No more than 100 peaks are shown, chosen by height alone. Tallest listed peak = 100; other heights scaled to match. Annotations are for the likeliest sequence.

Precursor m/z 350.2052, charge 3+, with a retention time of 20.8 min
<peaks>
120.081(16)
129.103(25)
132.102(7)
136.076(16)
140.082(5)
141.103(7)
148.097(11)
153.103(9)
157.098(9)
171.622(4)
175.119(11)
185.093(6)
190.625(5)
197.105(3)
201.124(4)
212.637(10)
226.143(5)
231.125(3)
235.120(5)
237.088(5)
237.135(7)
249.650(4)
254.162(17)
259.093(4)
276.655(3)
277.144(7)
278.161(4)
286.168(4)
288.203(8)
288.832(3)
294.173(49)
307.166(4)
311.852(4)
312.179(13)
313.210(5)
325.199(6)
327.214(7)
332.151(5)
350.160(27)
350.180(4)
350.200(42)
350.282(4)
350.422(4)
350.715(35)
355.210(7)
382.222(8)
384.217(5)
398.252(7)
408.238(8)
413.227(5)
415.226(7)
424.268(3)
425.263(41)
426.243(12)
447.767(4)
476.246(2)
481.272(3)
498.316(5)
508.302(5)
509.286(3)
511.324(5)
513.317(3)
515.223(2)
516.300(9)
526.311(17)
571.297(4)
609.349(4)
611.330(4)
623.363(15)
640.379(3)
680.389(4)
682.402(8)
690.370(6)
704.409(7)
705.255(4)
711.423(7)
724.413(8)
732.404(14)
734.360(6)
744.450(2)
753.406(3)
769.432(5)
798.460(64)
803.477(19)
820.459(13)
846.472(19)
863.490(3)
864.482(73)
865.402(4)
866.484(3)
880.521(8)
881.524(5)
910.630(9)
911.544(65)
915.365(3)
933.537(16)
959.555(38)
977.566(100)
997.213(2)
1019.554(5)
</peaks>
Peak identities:
132.102: y1+
288.203: y2+
425.263: y3+
526.311: y4+
623.363: y5+
724.413: y6+
880.521: y7+
977.566: y8+
325.199: b3+
426.243: b4+
508.302: y4-H2O+
509.286: y4-NH3+
863.490: y7-NH3+
959.555: y8-H2O+
408.238: b4-H2O+
141.103: a2+
398.252: a4+
355.210: internal PRT
690.370: internal PRTPTH
881.524: y7+ iso1
Possible peptides: {"APRTPTHRL": "near certain"}
Elemental formula: C45H77N17O12; Calculated mass: 1047.5938 Da; Precursor error: +0.0 ppm; Matched intensity: 27%; Cleavages seen: 8 of 8; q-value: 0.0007; Source protein: Tastin (TROAP, Q12815); Protein positions: 174-182; Measured neutral mass: 1047.594 Da; Residues the ladder does not order: none

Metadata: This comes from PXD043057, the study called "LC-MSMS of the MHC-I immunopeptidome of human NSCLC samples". The specimen is from Homo sapiens. Experimental condition: material: lung tumor tissue; clinical group: non-small cell lung carcinoma; extract: MHC class I immunoprecipitation (W6/32), eluted peptides. Proteolytic digestion was not part of the sample preparation. Measured on orbitrap.